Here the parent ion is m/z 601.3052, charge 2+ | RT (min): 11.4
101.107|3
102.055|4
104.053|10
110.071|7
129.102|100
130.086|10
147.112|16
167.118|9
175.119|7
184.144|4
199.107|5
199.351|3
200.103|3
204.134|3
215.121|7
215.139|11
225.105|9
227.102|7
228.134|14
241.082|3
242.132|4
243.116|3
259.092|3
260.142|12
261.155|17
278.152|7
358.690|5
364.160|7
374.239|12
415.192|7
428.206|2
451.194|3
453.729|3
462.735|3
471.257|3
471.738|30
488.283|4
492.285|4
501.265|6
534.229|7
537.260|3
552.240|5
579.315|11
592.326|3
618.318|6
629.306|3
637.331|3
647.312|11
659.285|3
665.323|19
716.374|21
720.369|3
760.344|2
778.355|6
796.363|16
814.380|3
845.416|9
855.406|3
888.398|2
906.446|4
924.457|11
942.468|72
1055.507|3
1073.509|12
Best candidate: KMPEHSTLMK (secure)
Modifications: none | Formula: C51H88N14O15S2 | Monoisotopic mass: 1200.5995 Da | Mass error: -3.0 ppm | Share of listed intensity explained: 69% | Bond coverage: 8 of 9 | Source protein: Cyclin-dependent kinase 8 (CDK8, P49336) | Position in protein: 272-281 | Precursor neutral mass: 1200.596 Da
Ion assignments:
101.107 a1
102.055 immonium E
104.053 immonium M
110.071 immonium H
129.102 y1-H2O
130.086 y1-NH3
147.112 y1
199.107 internal-PE-CO
215.139 internal-TL
227.102 internal-PE
242.132 b2-H2O
243.116 b2-NH3
260.142 b2
278.152 y2
358.690 y6^2
364.160 internal-PEH
451.194 internal-PEHS
453.729 b8-H2O^2
462.735 b8^2
471.738 y8^2
492.285 y4
537.260 y9^2
552.240 internal-PEHST
579.315 y5
665.323 internal-PEHSTL
716.374 y6
845.416 y7
906.446 b8-H2O
924.457 b8
942.468 y8
1055.507 b9
1073.509 y9

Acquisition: The specimen is from Homo sapiens. Enzyme: trypsin. The fragmentation method was HCD.